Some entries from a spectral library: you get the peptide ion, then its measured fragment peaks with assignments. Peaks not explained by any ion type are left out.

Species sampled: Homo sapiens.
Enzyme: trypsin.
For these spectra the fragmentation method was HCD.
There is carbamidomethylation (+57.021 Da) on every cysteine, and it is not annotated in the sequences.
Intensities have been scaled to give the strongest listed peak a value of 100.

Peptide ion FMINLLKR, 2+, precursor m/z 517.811
120.081 ... 20 (immonium F), 175.119 ... 14 (y1), 228.134 ... 3 (IN internal),
251.121 ... 62 (a2), 279.115 ... 47 (b2), 303.213 ... 7 (y2),
322.216 ... 2 (y5 2+), 341.218 ... 2 (INL internal), 378.757 ... 47 (y6 2+),
392.199 ... 5 (b3), 416.298 ... 16 (y3), 444.276 ... 28 (y7 2+),
506.244 ... 2 (b4), 508.805 ... 2 (prec-H2O 2+), 509.298 ... 7 (prec-NH3 2+),
529.381 ... 11 (y4), 619.327 ... 2 (b5), 626.398 ... 5 (y5-NH3),
643.422 ... 63 (y5), 732.407 ... 2 (b6), 739.479 ... 8 (y6-NH3),
756.506 ... 100 (y6), 887.556 ... 11 (y7)
P(correct): 99%

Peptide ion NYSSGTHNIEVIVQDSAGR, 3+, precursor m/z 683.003
136.077 ... 23 (immonium Y), 185.166 ... 9 (VI-CO internal), 213.162 ... 7 (VI internal),
228.136 ... 10 (NI internal), 232.143 ... 7 (y2), 250.121 ... 74 (a2),
278.116 ... 30 (b2), 308.148 ... 8 (y6-H2O 2+), 390.212 ... 41 (y4),
505.241 ... 56 (y5), 543.738 ... 10 (b10-NH3 2+), 552.246 ... 21 (b10 2+),
593.265 ... 8 (b11-NH3 2+), 601.781 ... 15 (b11 2+), 615.294 ... 7 (y6-H2O),
616.275 ... 20 (y6-NH3), 633.300 ... 92 (y6), 732.369 ... 100 (y7),
841.931 ... 11 (y16 2+), 845.454 ... 46 (y8), 876.937 ... 12 (y17-NH3 2+),
885.451 ... 49 (y17 2+), 944.523 ... 24 (y9), 974.444 ... 9 (b9),
1073.570 ... 22 (y10), 1086.465 ... 8 (b10-NH3), 1103.484 ... 38 (b10),
1185.523 ... 10 (b11-NH3), 1202.554 ... 49 (b11), 1300.699 ... 10 (y12),
1315.644 ... 17 (b12)
P(correct): 99%

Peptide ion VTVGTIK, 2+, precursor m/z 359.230
129.104 ... 17 (y1-H2O), 130.088 ... 10 (y1-NH3), 147.114 ... 17 (y1),
173.130 ... 59 (a2), 183.115 ... 11 (b2-H2O), 201.125 ... 31 (b2),
240.136 ... 9 (TVG-H2O internal), 258.147 ... 14 (TVG internal), 260.199 ... 16 (y2),
282.183 ... 3 (b3-H2O), 343.238 ... 9 (y3-H2O), 361.248 ... 8 (y3),
400.260 ... 15 (y4-H2O), 418.270 ... 42 (y4), 499.330 ... 10 (y5-H2O),
517.340 ... 97 (y5), 600.377 ... 11 (y6-H2O), 618.388 ... 100 (y6)
P(correct): 99%